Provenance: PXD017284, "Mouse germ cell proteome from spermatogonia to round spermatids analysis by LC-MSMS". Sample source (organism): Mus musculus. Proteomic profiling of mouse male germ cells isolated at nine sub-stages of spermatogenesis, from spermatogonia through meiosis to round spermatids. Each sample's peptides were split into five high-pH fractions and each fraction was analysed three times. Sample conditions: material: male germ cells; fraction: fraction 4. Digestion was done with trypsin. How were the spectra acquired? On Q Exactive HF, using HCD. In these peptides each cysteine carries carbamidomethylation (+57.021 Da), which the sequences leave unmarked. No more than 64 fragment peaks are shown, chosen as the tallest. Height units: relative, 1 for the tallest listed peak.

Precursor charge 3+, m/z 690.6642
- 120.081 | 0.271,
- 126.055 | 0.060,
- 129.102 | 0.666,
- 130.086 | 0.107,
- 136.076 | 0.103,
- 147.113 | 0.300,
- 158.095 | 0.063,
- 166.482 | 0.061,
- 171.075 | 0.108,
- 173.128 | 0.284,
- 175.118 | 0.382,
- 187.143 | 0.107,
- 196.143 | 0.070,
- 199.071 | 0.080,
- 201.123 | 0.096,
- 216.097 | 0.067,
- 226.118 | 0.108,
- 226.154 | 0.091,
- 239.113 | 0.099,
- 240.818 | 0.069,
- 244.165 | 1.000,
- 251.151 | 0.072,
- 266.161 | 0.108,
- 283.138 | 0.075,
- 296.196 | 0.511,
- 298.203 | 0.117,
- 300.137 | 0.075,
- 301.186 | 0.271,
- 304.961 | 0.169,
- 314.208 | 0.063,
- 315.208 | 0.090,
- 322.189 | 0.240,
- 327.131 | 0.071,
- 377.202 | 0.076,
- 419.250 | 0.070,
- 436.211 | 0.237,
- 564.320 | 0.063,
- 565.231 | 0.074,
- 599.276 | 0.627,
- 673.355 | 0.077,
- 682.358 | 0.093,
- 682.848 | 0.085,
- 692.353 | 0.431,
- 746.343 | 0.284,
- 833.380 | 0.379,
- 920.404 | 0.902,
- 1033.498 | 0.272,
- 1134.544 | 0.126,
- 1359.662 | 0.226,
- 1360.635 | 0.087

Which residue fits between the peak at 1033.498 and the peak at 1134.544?
The distance between the peaks is 101.046, which fits the residue mass of threonine (T), 101.048.

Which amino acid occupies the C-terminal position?
Residue: arginine (R).

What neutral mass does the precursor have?
It is 2068.971 Da, since (m/z − 1.00728) × 3 gives that value.

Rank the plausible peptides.
1. ESQTHKPQTLSSFYSSSR - confident, 99%

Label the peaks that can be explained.
120.081 is imm(F), 136.076 is imm(Y), 158.095 is y1-NH3, 173.128 is int LS-CO, 175.118 is y1, 199.071 is b2-H2O, 201.123 is int LS, 216.097 is int SQ, 226.118 is int PQ, 226.154 is int KP, 239.113 is int TH, 266.161 is int HK, 300.137 is y5 2+, 327.131 is b3-H2O, 436.211 is y4, 565.231 is b5-H2O, 599.276 is y5, 746.343 is y6, 833.380 is y7, 920.404 is y8, 1033.498 is y9, 1134.544 is y10, 1359.662 is y12

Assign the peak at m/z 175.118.
Peak at m/z 175.118, assigned y1: the last residue (R), charge 1+.

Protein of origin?
Zinc finger SWIM domain-containing protein 8 (Zswim8, Q3UHH1), residues 1017 to 1034.

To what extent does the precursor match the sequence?
Calculation gives m/z 690.6677, hence an error of -5.1 ppm.

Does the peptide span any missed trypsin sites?
Missed sites: 0.